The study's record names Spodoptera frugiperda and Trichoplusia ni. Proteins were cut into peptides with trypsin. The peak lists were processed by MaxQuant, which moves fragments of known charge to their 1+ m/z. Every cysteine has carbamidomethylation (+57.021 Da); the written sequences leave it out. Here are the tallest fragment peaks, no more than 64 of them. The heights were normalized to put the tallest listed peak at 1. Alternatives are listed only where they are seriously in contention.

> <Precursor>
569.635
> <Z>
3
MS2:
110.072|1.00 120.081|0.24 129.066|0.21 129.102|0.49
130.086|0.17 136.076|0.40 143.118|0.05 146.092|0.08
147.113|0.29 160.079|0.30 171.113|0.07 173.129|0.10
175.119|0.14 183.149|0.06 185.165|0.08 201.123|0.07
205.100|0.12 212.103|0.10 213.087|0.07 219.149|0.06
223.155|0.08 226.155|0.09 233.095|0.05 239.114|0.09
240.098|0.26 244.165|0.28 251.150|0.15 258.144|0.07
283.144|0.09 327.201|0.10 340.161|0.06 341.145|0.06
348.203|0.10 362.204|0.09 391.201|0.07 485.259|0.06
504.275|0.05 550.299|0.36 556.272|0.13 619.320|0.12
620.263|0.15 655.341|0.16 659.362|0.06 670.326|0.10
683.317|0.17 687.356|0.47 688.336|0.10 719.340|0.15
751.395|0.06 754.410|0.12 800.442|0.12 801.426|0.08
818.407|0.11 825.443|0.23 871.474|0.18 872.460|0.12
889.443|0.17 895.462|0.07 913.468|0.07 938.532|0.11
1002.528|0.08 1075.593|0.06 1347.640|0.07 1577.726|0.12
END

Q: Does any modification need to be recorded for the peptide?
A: Affirmative: oxidation on M13.

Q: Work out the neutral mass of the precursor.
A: Using (m/z − 1.00728) × 3, the mass is 1705.883 Da.

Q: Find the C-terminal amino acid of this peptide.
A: K, lysine.

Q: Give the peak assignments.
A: 110.072 = H immonium, 129.102 = y1-H2O+, 130.086 = y1-NH3+, 143.118 = internal AV-CO, 147.113 = y1+, 171.113 = internal AV, 223.155 = internal LH-CO, 226.155 = y2-H2O+, 239.114 = b2-H2O+, 240.098 = b2-NH3+, 244.165 = y2+, 251.150 = internal LH, 327.201 = y3-CH4SO+, 340.161 = b3-H2O+, 341.145 = b3-NH3+, 348.203 = internal PLH, 391.201 = y3+, 550.299 = b5-H2O+, 556.272 = y5-CH4SO+, 655.341 = y6-CH4SO+, 687.356 = b6-H2O+, 688.336 = b6-NH3+, 719.340 = y6+, 754.410 = y7-CH4SO+, 800.442 = b7-H2O+, 801.426 = b7-NH3+, 818.407 = y7+, 825.443 = y8-CH4SO+, 871.474 = b8-H2O+, 872.460 = b8-NH3+, 889.443 = y8+, 938.532 = y9-CH4SO+, 1002.528 = y9+, 1075.593 = y10-CH4SO+

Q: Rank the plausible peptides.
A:
1. QQTPLHLAVVNDM[Oxidation]PK (0.99)

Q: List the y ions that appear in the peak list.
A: y1, y2, y3, y6, y7, y8 and y9.